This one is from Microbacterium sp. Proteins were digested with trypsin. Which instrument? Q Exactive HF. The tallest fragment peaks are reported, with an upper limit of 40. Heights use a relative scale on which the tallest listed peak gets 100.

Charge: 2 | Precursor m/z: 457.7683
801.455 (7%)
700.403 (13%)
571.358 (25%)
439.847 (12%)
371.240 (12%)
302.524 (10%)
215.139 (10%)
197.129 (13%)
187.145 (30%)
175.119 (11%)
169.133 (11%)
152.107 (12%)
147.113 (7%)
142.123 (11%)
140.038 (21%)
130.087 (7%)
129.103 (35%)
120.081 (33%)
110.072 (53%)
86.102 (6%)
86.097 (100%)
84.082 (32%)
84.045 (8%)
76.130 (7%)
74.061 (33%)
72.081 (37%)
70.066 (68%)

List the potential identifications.
LTETVPVR (prob. 99%)

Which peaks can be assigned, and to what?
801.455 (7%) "y7"
700.403 (13%) "y6"
571.358 (25%) "y5"
439.847 (12%) "?"
371.240 (12%) "y3"
302.524 (10%) "?"
215.139 (10%) "b2"
197.129 (13%) "b2-H2O"
187.145 (30%) "a2"
175.119 (11%) "y1"
169.133 (11%) "?"
152.107 (12%) "?"
147.113 (7%) "?"
142.123 (11%) "?"
140.038 (21%) "?"
130.087 (7%) "?"
129.103 (35%) "?"
120.081 (33%) "?"
110.072 (53%) "?"
86.102 (6%) "?"
86.097 (100%) "L/I immonium"
84.082 (32%) "?"
84.045 (8%) "E-H2O immonium"
76.130 (7%) "?"
74.061 (33%) "T immonium"
72.081 (37%) "V immonium"
70.066 (68%) "P immonium"

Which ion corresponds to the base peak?
Ion L/I immonium is the peak at m/z 86.097: the immonium ion of leucine or isoleucine.

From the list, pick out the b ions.
b2.

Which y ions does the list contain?
y1, y3, y5, y6 and y7.